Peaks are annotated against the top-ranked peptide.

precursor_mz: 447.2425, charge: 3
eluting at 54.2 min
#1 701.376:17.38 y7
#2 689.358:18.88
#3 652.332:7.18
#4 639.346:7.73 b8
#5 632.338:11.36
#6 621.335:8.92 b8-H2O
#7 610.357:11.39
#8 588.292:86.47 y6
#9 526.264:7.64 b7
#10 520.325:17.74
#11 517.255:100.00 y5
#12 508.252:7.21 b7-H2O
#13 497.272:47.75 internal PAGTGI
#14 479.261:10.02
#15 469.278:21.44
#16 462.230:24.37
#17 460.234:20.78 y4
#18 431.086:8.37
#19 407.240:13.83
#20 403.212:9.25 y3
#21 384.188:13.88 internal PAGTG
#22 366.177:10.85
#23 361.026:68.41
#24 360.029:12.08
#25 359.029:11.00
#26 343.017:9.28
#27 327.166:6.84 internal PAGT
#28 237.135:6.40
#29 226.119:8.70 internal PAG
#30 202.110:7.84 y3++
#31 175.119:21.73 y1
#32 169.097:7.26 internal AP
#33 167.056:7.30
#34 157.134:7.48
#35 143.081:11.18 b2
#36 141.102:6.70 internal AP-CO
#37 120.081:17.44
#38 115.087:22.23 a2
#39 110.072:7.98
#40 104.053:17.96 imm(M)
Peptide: AAPAGTGIIAGGPMR 99%
Chemical formula: C57H98N18O17S
Calculated mass: 1338.7078 Da
Precursor error: -1.6 ppm
Bond coverage: 8 of 14
Neutral mass: 1338.706 Da
Order taken from the database: P3-G7, P13-M14
Probable second peptide in the scan: HVAVLMGGLSAER/3 at m/z 447.24, with 237.14 b2; 407.24 b4; 462.23 y4; 520.33 b5; 632.34 y6; 689.36 y7

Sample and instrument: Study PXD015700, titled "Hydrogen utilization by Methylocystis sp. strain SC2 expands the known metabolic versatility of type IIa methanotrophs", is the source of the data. Species of origin: Methylocystis hydrogenophila. Sample conditions: strain: SC2; material: cells. The proteins underwent trypsin digestion. Instrument: Q Exactive.